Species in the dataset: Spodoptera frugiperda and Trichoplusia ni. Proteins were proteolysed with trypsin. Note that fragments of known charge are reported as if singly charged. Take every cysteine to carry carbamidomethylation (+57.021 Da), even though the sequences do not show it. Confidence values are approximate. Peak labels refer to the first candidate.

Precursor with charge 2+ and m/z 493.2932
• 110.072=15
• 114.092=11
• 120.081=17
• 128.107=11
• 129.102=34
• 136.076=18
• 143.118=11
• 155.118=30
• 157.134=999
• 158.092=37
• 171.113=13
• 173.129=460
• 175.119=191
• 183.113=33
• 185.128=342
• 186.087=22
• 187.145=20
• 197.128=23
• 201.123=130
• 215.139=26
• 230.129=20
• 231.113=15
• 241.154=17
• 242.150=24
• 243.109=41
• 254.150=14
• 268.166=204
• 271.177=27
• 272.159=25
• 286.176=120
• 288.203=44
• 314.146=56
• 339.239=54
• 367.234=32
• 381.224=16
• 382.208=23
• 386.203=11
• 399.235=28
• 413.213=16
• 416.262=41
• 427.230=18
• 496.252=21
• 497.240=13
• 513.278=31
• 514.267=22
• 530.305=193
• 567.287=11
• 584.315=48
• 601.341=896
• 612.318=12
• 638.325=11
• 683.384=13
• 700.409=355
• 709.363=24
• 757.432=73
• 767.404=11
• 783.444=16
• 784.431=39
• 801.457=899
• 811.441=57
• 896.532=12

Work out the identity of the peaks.
mz,ion
175.12,y1+
288.20,y2+
416.26,y3+
530.31,y4+
601.34,y5+
700.41,y6+
801.46,y7+
185.13,b2+
286.18,b3+
158.09,y1-NH3+
271.18,y2-NH3+
399.24,y3-NH3+
513.28,y4-NH3+
584.32,y5-NH3+
683.38,y6-NH3+
783.44,y7-H2O+
784.43,y7-NH3+
896.53,y8-H2O+
268.17,b3-H2O+
367.23,b4-H2O+
157.13,a2+
143.12,int VA-CO
171.11,int VA
173.13,int TV-CO
183.11,int TV-H2O
186.09,int AN
187.15,int IT-CO
197.13,int IT-H2O
201.12,int TV
215.14,int IT
242.15,int QI
243.11,int NQ
254.15,int TVA-H2O
272.16,int TVA
314.15,int ANQ
386.20,int TVAN
413.21,int VANQ
427.23,int ANQI

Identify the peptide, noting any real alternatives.
AITVANQIR (confidence 99%)

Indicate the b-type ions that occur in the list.
b2 and b3.